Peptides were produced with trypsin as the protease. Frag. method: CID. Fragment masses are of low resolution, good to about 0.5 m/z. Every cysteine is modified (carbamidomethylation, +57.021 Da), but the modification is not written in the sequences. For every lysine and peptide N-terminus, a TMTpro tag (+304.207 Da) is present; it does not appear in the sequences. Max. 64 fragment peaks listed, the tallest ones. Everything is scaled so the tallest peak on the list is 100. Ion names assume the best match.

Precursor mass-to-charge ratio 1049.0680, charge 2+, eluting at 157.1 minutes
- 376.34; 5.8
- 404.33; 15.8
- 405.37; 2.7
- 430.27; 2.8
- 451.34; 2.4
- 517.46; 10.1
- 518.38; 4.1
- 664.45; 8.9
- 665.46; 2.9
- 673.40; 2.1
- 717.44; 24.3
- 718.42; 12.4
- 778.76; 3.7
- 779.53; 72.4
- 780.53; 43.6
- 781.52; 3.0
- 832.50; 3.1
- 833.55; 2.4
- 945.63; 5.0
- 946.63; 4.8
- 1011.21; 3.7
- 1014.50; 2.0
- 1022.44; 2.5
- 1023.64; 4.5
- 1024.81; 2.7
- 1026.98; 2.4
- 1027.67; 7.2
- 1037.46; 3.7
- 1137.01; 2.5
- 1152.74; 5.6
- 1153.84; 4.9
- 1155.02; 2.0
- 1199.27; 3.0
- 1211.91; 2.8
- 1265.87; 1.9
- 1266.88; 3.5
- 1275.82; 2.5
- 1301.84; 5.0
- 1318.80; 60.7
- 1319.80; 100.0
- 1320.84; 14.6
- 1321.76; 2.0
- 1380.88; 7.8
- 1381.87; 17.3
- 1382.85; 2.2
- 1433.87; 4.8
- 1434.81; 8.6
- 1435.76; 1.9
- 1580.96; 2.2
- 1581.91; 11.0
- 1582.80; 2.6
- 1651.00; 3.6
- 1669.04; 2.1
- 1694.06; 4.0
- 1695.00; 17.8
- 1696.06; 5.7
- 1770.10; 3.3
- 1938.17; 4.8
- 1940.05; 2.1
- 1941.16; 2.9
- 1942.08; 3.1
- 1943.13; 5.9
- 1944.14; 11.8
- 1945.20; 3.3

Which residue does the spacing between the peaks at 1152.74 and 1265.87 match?
The residue matching the gap of 113.13 is leucine or isoleucine (L/I), residue mass 113.08.

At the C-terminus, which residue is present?
It is arginine (R).

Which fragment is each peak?
y4+ at 430.27 | y7+ at 717.44 | y8+ at 832.50 | y9+ at 945.63 | y12+ at 1318.80 | y13+ at 1433.87 | y14+ at 1580.96 | y15+ at 1694.06 | b1+ at 404.33 | b2+ at 517.46 | b3+ at 664.45 | b4+ at 779.53 | b6+ at 1023.64 | b7+ at 1152.74 | b8+ at 1265.87 | b9+ at 1380.88 | y12-NH3+ at 1301.84 | a1+ at 376.34 | b1+ iso1 at 405.37 | b2+ iso1 at 518.38 | b3+ iso1 at 665.46 | y7+ iso1 at 718.42 | b4+ iso1 at 780.53 | b6+ iso1 at 1024.81 | b7+ iso1 at 1153.84

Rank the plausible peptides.
VLFDPFELDTSVTPGR, confident

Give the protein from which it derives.
Periodic tryptophan protein 2 homolog (PWP2, Q15269), residues 734 to 749.

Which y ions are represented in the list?
y4, y7, y8, y9, y12, y13, y14 and y15.